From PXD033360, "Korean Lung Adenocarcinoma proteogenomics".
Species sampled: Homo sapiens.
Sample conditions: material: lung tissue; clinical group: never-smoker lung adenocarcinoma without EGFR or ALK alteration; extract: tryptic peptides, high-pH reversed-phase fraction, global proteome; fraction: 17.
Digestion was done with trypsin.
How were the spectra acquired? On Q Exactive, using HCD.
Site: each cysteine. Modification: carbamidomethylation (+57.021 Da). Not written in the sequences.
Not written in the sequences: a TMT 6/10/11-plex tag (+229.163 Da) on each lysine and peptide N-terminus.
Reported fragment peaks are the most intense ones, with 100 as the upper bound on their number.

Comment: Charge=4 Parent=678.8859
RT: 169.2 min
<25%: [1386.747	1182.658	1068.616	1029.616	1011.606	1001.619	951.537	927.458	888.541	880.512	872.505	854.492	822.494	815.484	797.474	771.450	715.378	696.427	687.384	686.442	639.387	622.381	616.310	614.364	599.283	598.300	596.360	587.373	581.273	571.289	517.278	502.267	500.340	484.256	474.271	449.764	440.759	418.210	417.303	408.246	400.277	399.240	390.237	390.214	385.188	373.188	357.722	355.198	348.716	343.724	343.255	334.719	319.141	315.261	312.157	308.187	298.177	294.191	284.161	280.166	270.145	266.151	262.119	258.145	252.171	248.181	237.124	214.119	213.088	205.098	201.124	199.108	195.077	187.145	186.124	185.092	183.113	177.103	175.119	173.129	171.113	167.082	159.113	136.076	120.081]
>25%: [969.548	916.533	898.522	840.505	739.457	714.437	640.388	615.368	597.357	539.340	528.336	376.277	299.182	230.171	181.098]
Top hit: LGQSVTTIPTVGFNVETVTYK
Estimated confidence: secure
Molecular formula: C118[13C]8H204N26[15N]2O37; Calculated mass: 2711.5151 Da; Matched intensity: 76%; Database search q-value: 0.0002; Taxon: Homo sapiens; Measured neutral mass: 2711.514 Da; Stretches of unproven order: P9-V11, G12-F13
Interpreted peaks:
376.277: y1
539.340: y2
640.388: y3
739.457: y4
840.505: y5
969.548: y6
1068.616: y7
1182.658: y8
1386.747: y10
343.255: b1
400.277: b2
528.336: b3
615.368: b4
714.437: b5
815.484: b6
916.533: b7
1029.616: b8
622.381: y3-H2O
822.494: y5-H2O
951.537: y6-H2O
597.357: b4-H2O
696.427: b5-H2O
797.474: b6-H2O
898.522: b7-H2O
1011.606: b8-H2O
315.261: a1
500.340: a3
587.373: a4
686.442: a5
888.541: a7
1001.619: a8
171.113: PT-CO internal
173.129: VT-CO internal
177.103: GF-CO internal
181.098: PT-H2O internal
183.113: VT-H2O internal
186.124: NV-CO internal
199.108: PT internal
201.124: VT internal
205.098: GF internal
214.119: NV internal
258.145: TVG internal
262.119: FN internal
280.166: PTV-H2O internal
298.177: PTV internal
319.141: GFN internal
355.198: PTVG internal
418.210: VGFN internal
502.267: PTVGF internal
616.310: PTVGFN internal
120.081: imm. F
136.076: imm. Y
230.171: intact tag